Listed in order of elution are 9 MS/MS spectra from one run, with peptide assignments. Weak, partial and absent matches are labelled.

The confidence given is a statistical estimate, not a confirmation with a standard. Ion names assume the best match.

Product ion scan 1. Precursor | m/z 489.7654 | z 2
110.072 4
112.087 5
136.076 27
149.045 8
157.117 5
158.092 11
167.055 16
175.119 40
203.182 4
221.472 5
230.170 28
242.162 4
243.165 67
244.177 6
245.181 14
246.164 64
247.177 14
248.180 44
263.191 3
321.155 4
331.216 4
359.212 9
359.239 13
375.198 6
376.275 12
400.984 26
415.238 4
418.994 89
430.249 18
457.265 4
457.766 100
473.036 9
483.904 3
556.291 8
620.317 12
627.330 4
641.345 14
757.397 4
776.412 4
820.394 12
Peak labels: -
Suggested sequence: no reliable match

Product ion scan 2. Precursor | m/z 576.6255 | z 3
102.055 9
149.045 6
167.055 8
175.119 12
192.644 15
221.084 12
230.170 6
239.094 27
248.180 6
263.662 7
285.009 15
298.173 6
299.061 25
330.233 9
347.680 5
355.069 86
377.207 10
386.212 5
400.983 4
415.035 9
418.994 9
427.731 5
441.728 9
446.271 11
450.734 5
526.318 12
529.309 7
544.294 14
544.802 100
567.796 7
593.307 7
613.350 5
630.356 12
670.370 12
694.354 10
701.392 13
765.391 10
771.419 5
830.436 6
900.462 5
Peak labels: -
Suggested sequence: unknown

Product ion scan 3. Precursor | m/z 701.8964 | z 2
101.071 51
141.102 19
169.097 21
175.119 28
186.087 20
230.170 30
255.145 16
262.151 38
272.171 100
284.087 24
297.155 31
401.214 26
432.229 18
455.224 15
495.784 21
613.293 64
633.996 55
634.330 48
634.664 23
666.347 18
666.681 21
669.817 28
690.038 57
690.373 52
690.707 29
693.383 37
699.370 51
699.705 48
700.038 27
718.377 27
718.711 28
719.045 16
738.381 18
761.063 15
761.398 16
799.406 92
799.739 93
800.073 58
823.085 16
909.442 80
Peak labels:
m/z 175.119: y1 +R
m/z 262.151: y2 +S
m/z 693.383: precursor-NH3++
m/z 230.170: cleaved tag
Suggested sequence: [TMT6plex]-RLEEIAAESR
Posterior probability: 0.50

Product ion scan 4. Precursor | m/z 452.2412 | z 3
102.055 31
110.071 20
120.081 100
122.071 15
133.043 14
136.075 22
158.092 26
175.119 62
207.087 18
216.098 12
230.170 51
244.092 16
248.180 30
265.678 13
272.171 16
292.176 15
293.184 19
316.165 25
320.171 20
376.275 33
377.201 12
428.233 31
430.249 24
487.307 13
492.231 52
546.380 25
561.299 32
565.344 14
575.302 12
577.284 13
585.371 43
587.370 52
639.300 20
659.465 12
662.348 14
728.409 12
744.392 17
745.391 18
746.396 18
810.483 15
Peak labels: -
Suggested sequence: no peptide assigned

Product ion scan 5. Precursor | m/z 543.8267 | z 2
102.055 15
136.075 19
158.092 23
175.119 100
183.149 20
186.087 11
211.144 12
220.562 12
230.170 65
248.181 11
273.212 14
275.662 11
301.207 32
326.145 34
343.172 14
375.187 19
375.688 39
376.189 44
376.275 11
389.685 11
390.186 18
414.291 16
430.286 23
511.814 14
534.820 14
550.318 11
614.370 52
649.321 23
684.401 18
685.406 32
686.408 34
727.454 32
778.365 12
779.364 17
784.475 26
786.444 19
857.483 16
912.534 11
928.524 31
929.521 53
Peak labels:
m/z 175.119: y1 +R
m/z 786.444: y7
m/z 301.207: b1 +[TMT6plex]-A
m/z 414.291: b2 +L
m/z 614.370: b4 +EA
m/z 727.454: b5 +L
m/z 784.475: b6 +G
m/z 912.534: b7 +Q
m/z 158.092: y1-NH3
m/z 343.172: y3-NH3
m/z 273.212: a1
m/z 534.820: precursor-H2O++
m/z 102.055: E immonium
m/z 230.170: cleaved tag
Suggested sequence: [TMT6plex]-ALEALGQR
Posterior probability: 0.90
Mods: a TMT 6/10/11-plex tag on the N-terminus
Molecular formula: C44[13C]4H84N13[15N]O14
Monoisotopic mass: 1085.6396 Da
Protein's organism: Oceanidesulfovibrio marinus
Order not fixed by the main ion series: E3-A4

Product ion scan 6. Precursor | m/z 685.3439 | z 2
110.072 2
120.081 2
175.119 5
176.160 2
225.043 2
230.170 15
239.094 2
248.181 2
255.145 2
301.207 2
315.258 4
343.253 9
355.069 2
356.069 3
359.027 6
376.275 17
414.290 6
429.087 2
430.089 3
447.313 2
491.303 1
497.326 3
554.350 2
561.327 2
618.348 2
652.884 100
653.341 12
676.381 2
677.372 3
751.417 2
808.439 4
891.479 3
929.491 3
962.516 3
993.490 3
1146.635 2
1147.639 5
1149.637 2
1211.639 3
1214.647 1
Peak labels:
m/z 175.119: y1 +R
m/z 301.207: b1 +[TMT6plex]-A
m/z 255.145: y2-NH3
m/z 653.341: precursor-CH4SO++
m/z 230.170: cleaved tag
Suggested sequence: [TMT6plex]-AAEYTWM[Oxidation]PR
Posterior probability: 0.25

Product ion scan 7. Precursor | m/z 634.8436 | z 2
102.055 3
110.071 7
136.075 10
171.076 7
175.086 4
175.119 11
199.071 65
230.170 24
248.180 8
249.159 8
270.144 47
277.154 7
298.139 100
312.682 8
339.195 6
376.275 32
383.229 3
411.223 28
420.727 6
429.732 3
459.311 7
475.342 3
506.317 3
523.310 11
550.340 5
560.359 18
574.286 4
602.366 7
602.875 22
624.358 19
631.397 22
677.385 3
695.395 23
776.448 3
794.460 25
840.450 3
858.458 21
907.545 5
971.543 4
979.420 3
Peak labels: -
Suggested sequence: unknown

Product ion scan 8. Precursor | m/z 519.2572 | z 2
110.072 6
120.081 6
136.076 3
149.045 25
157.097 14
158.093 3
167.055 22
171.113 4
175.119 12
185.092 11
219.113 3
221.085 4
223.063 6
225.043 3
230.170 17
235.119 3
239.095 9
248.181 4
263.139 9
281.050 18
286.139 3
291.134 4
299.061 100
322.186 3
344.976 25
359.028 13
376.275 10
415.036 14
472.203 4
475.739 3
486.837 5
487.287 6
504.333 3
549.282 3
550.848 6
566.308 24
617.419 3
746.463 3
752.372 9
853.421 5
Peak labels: -
Suggested sequence: no reliable match

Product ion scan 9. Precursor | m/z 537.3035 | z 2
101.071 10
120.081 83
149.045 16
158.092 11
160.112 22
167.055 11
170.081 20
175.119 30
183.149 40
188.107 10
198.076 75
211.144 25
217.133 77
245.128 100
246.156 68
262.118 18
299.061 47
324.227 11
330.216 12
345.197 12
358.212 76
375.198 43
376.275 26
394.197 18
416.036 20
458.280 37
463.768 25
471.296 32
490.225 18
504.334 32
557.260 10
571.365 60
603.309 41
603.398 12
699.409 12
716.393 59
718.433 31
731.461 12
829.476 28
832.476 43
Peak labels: -
Suggested sequence: no reliable match

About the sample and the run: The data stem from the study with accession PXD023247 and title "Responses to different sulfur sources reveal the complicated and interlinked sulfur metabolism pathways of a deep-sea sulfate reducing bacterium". The sample is from Oceanidesulfovibrio marinus. The digesting enzyme was trypsin. Which instrument and fragmentation? Q Exactive Plus and HCD.